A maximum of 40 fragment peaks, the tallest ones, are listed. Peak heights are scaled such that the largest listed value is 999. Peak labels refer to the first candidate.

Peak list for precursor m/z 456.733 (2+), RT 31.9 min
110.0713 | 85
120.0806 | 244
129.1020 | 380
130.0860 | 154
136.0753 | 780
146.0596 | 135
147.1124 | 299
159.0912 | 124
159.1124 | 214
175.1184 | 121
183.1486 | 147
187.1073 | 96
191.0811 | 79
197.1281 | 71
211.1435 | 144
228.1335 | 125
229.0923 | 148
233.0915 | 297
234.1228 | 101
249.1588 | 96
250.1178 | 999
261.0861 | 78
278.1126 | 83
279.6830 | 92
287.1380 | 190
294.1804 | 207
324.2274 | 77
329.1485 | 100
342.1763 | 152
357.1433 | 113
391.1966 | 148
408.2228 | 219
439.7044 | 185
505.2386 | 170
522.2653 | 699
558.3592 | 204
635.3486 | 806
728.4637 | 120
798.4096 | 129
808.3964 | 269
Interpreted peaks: y(1)+ +K at 147.1124 | y(2)+ +F at 294.1804 | y(3)+ +N at 408.2228 | y(4)+ +N at 522.2653 | y(5)+ +L at 635.3486 | y(6)+ +Y at 798.4096 | b(2)+ +NY at 278.1126 | b(3)+ +L at 391.1966 | b(4)+ +N at 505.2386 | y(1)-H2O+ at 129.1020 | y(1)-NH3+ at 130.0860 | b(2)-NH3+ at 261.0861 | a(2)+ at 250.1178 | int LN at 228.1335 | int NN at 229.0923 | int LNN at 342.1763 | Imm-F at 120.0806 | Imm-Y at 136.0753
Top hit: NYLNNFK
Assignment confidence: 99%
Close rivals: none
Mods: none; Chemical formula: C42H61N11O12; Matched intensity: 66%; Backbone bonds with an ion: 6 of 6; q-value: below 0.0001; Measured neutral mass: 911.451 Da

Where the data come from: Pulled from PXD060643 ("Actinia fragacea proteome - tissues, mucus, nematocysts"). Species of origin: Actinia fragacea. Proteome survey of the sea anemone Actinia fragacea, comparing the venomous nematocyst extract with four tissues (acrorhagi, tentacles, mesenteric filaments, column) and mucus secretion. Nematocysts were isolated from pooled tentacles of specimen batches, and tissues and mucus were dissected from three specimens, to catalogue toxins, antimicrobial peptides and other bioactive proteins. Experimental condition: material: nematocysts; extract: SDT buffer protein extract, trypsin digest. Digestion enzyme: trypsin. Note that the instrument was Q Exactive HF.